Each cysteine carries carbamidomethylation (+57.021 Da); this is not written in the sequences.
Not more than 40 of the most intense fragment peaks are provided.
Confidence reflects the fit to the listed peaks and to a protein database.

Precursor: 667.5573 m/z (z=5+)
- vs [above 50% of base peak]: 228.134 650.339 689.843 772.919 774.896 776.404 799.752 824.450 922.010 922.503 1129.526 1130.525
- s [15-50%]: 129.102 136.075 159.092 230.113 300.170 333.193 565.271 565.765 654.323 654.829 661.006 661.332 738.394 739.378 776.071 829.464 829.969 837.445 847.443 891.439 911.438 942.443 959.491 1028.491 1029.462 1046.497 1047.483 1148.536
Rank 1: KPLQEVEIAAVTHGALQGLAYLHSHNMIHR - 90%
Modifications: none | Elemental formula: C148H237N45O41S | Theoretical neutral mass: 3332.7564 Da | Mass error: -1.9 ppm | Bond coverage: 10 of 29 | Protein's organism: Homo sapiens | Observed mass: 3332.750 Da
Explained peaks: 136.08 Imm-Y; 654.32 y10^2; 654.83 y10^2 13C; 689.84 y11^2; 772.92 b15^2; 774.90 y13^2; 776.07 y21^3; 776.40 y21^3 13C; 799.75 y22^3; 824.45 b7; 829.46 b16^2; 829.97 b16^2 13C; 837.45 y23^3; 922.01 b18^2; 959.49 y17^2

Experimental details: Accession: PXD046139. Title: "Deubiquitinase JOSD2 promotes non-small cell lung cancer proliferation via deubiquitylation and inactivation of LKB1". Material from Homo sapiens was analysed. The study asks how the deubiquitinase JOSD2 promotes non-small cell lung cancer growth, and it identifies LKB1 as a substrate whose kinase activity JOSD2 suppresses. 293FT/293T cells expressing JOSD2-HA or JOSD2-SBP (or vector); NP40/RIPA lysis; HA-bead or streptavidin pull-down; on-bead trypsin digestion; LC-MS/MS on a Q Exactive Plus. The sample: material: cell lysate affinity pull-down. The digesting enzyme was trypsin. Data were collected with HCD fragmentation on Q Exactive Plus.